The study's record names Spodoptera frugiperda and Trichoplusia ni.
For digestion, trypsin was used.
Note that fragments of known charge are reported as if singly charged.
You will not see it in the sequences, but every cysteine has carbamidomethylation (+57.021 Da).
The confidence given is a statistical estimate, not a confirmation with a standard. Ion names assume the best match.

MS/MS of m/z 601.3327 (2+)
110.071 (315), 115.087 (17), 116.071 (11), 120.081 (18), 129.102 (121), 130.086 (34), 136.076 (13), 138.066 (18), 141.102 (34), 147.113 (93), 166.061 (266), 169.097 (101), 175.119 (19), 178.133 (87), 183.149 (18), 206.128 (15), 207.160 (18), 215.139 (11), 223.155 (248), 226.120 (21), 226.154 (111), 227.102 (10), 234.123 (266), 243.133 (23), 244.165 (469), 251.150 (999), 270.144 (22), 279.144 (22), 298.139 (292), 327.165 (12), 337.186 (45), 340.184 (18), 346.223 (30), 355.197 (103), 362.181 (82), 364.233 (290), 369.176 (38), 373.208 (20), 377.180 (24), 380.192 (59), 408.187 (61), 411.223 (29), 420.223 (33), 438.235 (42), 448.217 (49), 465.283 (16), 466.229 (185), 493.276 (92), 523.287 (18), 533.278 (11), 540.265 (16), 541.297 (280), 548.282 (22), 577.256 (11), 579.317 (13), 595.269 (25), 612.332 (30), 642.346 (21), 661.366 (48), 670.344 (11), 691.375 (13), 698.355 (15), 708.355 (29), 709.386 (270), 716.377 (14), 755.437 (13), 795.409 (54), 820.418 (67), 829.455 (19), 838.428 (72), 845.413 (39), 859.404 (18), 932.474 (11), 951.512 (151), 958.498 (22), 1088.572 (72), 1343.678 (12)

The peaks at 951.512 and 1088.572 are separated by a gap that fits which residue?
The distance between the peaks is 137.060, which fits the residue mass of histidine (H), 137.059.

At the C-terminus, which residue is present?
The residue is lysine (K).

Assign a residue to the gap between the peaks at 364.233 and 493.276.
The step is 129.043; glutamate (E) has residue mass 129.043 and matches it.

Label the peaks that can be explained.
y1 +K = 147.113, y2 +P = 244.165, y3 +E = 373.208, y5 +PA = 541.297, y6 +A = 612.332, y7 +P = 709.386, y7 2+ = 355.197, y8 +E = 838.428, y9 +L = 951.512, y10 +H = 1088.572, b2 +LH = 251.150, b3 +L = 364.233, b4 +E = 493.276, b6 +PA = 661.366, b8 +PA = 829.455, b9 +E = 958.498, y1-H2O = 129.102, y1-NH3 = 130.086, y2-H2O = 226.154, y5-H2O = 523.287, y7-H2O = 691.375, y8-H2O = 820.418, b3-H2O = 346.223, a2 = 223.155, a4 = 465.283, internal-PA-CO = 141.102, internal-PA = 169.097, internal-LE-CO = 215.139, internal-EP = 227.102, internal-LE = 243.133, internal-EPA = 298.139, internal-PAPA = 337.186, internal-LEP = 340.184, internal-HLE-H2O = 362.181, internal-APAE = 369.176, internal-HLE = 380.192, internal-LEPA = 411.223, internal-PAPAE = 466.229, H immonium = 110.071

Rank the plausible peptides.
- LHLEPAPAEPK [99%]

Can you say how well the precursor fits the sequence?
Theoretical m/z = 601.3324, thus error = +0.5 ppm.

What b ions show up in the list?
b2, b3, b4, b6, b8 and b9.